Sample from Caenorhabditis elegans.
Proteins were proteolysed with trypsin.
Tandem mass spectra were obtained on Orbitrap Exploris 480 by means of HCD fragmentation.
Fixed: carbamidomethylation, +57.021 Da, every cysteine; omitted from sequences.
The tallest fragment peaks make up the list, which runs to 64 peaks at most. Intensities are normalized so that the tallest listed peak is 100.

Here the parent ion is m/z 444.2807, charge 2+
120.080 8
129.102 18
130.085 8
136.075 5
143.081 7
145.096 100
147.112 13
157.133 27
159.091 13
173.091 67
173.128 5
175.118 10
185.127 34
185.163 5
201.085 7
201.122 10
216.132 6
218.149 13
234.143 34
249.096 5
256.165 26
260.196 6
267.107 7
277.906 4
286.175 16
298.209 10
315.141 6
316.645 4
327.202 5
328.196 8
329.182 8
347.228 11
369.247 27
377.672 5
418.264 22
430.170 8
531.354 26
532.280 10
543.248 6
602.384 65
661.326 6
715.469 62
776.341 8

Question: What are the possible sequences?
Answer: TAIAIAISK
Certainty: almost certain, 99%

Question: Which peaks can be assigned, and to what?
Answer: 129.102 -> y1-H2O; 130.085 -> y1-NH3; 145.096 -> a2; 147.112 -> y1; 157.133 -> int(AI-CO); 173.091 -> b2; 185.127 -> int(AI); 201.122 -> y4-NH3++; 216.132 -> y2-H2O; 234.143 -> y2; 256.165 -> int(AIA); 286.175 -> b3; 298.209 -> int(IAI); 347.228 -> y3; 369.247 -> int(AIAI); 418.264 -> y4; 602.384 -> y6; 715.469 -> y7

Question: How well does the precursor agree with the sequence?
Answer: Using the theoretical m/z of 444.2817, one obtains an error of -2.2 ppm.

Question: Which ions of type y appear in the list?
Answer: y1, y2, y3, y4, y6 and y7.

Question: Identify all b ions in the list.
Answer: b2 and b3.